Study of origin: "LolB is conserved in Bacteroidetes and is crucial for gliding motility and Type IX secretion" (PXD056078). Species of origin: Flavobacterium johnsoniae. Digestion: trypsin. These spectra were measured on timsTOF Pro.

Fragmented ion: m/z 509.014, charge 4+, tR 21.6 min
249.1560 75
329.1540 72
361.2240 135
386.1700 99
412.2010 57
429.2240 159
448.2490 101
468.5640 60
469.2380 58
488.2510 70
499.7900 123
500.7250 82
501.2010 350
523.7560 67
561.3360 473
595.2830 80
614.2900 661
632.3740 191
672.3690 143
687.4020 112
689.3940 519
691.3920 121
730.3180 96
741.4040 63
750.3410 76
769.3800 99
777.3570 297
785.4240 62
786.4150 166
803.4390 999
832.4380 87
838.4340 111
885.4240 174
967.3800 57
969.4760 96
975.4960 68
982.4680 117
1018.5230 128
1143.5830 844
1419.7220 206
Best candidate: RNDDIYIPAHKDGYEVK - fairly confident
Modified residues: none | Chemical formula: C90H137N25O29 | Protein match: UDP-N-acetylglucosamine 1-carboxyvinyltransferase (murA, A0A1M5KM26) | Position in protein: 285-301
Peak identities:
1143.5830  y10
614.2900  b5
501.2010  b4
777.3570  b6
1419.7220  y12
885.4240  b15-H2O++
838.4340  y7
969.4760  b8-H2O
488.2510  y8++
975.4960  y8
Probable co-eluting peptide: DVNGAISSVR [z=2] - b4 386.1700, y5 561.3360, y6 632.3740, y7 689.3940, y8 803.4390